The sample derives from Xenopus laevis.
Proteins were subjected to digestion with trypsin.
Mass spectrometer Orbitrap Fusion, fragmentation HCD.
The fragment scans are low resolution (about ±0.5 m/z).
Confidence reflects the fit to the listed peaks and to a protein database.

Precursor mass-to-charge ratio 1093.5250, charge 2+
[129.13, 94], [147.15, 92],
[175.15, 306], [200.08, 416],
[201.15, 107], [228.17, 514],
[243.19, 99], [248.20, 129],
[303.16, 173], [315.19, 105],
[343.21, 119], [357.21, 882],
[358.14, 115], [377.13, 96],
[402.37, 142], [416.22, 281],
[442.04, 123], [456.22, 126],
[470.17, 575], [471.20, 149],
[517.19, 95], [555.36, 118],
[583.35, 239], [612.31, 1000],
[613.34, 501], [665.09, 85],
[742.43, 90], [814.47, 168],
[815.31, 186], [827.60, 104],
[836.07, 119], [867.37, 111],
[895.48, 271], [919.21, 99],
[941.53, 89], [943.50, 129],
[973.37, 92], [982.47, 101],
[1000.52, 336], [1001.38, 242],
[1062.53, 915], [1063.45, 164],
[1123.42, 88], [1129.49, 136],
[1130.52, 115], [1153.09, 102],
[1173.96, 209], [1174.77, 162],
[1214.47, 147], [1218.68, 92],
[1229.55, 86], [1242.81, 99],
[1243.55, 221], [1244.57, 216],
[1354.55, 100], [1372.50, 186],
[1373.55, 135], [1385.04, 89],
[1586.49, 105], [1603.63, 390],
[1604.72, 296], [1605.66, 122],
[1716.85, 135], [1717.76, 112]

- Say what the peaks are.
  175.15 y1, 303.16 y2, 416.22 y3, 612.31 y5, 1000.52 y9, 1129.49 y10, 1603.63 y14, 1716.85 y15, 228.17 b2, 357.21 b3, 470.17 b4, 583.35 b5, 982.47 y9-H2O, 1354.55 b12-H2O, 200.08 a2, 555.36 a5, 814.47 y7 or b7, 943.50 y8 or b8, 1243.55 y11 or b11, 1372.50 b12 or y12, 358.14 b3+i, 471.20 b4+i, 613.34 y5+i, 1001.38 y9+i, 1130.52 y10+i, 1604.72 y14+i, 1717.76 y15+i

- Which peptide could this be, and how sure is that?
  #1 NIELICQENEGESDPVLQR (prob. 0.99)